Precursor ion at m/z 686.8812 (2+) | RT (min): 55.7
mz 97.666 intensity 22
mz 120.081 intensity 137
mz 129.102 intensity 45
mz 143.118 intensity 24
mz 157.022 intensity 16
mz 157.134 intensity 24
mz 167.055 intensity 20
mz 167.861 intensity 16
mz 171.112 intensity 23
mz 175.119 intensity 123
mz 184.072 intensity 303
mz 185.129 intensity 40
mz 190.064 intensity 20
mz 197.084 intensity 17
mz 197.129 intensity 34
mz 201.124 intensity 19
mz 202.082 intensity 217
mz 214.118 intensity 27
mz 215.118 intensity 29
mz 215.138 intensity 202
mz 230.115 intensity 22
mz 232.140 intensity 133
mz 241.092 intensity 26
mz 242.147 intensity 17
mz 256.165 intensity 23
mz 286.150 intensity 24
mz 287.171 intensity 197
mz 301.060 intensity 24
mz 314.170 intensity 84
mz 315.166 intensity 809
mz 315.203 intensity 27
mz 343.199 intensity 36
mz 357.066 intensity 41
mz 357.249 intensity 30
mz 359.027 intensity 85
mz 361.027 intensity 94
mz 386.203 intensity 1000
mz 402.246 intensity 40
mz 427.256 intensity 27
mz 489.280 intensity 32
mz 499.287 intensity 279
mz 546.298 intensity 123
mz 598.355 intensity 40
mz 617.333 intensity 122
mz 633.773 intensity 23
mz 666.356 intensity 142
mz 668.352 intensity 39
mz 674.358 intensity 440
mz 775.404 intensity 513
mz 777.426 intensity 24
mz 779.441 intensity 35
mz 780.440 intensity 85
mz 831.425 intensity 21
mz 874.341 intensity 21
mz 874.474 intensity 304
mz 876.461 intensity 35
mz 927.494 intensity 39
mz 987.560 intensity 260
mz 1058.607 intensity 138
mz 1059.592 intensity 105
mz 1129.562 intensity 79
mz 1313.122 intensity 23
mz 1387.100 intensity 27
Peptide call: (carb)-SALALVTGAGSGIGR - confident
Modifications: carbamylation on the N-terminus
Elemental formula: C57H101N19O20
Explained intensity: 73%
Protein's organism: Homo sapiens
Measured neutral mass: 1371.748 Da
Stretches of unproven order: S1-A2, G12-I13
Peak identities:
* 143.12 = internal GI-CO
* 157.13 = internal AL-CO
* 171.11 = internal GI
* 175.12 = y1
* 184.07 = b2-H2O
* 185.13 = internal AL
* 201.12 = internal VT
* 202.08 = b2
* 230.12 = internal TGA
* 232.14 = y2
* 256.17 = internal ALA
* 287.17 = a3
* 315.17 = b3
* 386.20 = b4
* 402.25 = y4
* 489.28 = y5
* 499.29 = b5
* 546.30 = y6
* 598.36 = b6
* 617.33 = y7
* 674.36 = y8
* 775.40 = y9
* 874.47 = y10
* 987.56 = y11

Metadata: Sample source (organism): Homo sapiens. Conditions of this sample: material: lung tissue; clinical group: lung squamous cell carcinoma tumor; method: label-free LC-MS/MS, Q Exactive, basic reversed-phase fractionation; fraction: bRPLC fraction 09. For digestion, trypsin was used. The fragmentation method was HCD.